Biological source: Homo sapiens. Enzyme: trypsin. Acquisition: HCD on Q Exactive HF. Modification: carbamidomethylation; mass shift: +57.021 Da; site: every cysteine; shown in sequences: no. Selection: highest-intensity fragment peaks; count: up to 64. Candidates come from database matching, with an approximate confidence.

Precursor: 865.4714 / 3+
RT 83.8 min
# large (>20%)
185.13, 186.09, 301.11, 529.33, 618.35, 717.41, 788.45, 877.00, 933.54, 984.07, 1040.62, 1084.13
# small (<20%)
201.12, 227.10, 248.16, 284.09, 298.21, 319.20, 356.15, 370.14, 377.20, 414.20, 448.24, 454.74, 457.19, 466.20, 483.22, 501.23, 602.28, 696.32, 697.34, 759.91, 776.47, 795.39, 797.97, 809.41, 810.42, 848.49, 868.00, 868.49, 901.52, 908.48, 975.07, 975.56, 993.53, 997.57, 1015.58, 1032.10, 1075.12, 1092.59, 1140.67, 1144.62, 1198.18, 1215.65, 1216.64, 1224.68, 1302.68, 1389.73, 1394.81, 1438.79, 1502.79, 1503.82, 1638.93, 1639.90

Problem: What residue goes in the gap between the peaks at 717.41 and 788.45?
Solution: A gap of 71.04 fits alanine (A), residue mass 71.04.

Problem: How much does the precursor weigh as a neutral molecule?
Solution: Mass (neutral) 2593.392 Da, computed as (m/z − 1.00728) × 3.

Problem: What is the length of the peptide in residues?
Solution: Peptide length = 26 residues.

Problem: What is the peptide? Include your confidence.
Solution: ALLPEETPAAVLSSAENIAVGLATEK (confident, 99%)

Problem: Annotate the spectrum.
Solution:
377.20: y3 +TEK
448.24: y4 +A
618.35: y6 +GL
717.41: y7 +V
788.45: y8 +A
1015.58: y10 +NI
1144.62: y11 +E
1215.65: y12 +A
1302.68: y13 +S
1389.73: y14 +S
1502.79: y15 +L
185.13: b2 +AL
298.21: b3 +L
993.53: b10
1092.59: b11 +V
997.57: y10-H2O
356.15: PEE internal
457.19: PEET internal

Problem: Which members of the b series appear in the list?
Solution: b2, b3, b10 and b11.

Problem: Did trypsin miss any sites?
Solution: None were missed.